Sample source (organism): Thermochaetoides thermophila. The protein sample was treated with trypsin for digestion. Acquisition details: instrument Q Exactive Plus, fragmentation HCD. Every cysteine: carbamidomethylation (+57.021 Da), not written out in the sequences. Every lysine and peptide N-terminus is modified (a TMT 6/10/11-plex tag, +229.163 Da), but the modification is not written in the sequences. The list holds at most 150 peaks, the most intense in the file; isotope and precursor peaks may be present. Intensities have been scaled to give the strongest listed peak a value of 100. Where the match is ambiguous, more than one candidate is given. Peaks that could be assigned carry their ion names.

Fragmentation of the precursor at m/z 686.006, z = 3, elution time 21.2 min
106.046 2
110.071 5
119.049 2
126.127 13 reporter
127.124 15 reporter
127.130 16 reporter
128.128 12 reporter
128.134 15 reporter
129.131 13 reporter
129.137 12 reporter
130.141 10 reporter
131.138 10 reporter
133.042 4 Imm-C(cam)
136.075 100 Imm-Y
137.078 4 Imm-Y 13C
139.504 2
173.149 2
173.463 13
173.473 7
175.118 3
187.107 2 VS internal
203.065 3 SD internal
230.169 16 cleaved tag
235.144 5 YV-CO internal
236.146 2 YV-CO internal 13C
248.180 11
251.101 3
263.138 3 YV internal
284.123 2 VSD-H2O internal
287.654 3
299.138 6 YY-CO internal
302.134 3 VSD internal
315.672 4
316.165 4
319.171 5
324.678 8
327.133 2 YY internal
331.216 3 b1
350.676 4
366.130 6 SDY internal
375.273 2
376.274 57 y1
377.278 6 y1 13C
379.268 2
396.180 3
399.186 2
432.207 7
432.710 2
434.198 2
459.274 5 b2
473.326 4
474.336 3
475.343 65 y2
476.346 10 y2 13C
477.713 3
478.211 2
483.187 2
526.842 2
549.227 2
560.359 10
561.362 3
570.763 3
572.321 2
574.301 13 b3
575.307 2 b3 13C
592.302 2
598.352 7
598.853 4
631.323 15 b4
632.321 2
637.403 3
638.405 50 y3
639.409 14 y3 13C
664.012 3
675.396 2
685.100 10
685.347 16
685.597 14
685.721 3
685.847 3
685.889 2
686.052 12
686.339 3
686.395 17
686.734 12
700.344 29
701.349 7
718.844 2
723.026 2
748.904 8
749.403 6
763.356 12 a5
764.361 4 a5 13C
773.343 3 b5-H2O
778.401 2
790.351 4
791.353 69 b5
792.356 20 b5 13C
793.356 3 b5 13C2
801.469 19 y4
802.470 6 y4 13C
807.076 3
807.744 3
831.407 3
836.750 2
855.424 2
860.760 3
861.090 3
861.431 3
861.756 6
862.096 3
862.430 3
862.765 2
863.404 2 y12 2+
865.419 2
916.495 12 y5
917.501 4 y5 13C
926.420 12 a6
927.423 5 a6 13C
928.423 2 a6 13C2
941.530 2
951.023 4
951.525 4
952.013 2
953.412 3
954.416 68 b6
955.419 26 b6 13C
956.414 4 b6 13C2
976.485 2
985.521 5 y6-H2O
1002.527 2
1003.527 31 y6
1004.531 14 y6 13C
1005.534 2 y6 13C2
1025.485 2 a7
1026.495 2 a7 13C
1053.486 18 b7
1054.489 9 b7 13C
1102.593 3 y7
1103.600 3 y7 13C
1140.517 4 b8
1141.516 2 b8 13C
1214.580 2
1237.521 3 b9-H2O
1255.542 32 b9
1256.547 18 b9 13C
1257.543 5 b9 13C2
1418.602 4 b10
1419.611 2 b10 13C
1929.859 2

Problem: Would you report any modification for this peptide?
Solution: No modifications to list.

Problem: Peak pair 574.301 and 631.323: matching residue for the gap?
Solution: It works out to 57.022, which fits glycine (G) (residue mass 57.021).

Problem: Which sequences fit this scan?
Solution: TQDGCYVSDYYVK [0.99]

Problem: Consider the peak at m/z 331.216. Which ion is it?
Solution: m/z 331.216 corresponds to b1, i.e. the first residue (T), charge 1+.

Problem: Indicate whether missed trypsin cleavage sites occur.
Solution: None.